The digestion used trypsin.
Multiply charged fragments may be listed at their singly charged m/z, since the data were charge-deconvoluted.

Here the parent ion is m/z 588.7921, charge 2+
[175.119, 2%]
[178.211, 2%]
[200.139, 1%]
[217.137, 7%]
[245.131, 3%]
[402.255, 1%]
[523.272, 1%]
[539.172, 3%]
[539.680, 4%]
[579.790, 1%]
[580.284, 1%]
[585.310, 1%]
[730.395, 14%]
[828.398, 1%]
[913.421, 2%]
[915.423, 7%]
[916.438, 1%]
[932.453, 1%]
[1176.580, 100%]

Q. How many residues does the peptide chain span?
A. A total of 10 residues.

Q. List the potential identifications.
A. MLSDQAEARR
Match probability: 99%

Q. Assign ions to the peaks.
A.
- y1, 175.12
- a2, 217.14
- b2, 245.13
- y3, 402.26
- y9^2, 523.27
- parent-H2O^2, 579.79
- parent-NH3^2, 580.28
- y5-NH3, 585.31
- y6, 730.40
- y7-NH3, 828.40
- y8-NH3, 915.42
- y8, 932.45
- parent, 1176.58

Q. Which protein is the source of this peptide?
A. Ribosomal protein L19 (SFRICE_022340, A0A2H1VY06, Spodoptera frugiperda), residues 154 to 163; number of other genes with the same peptide: 2.

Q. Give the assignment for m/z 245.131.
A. The ion observed at m/z 245.131 is b2. It represents the first 2 residues (ML), charge 1+.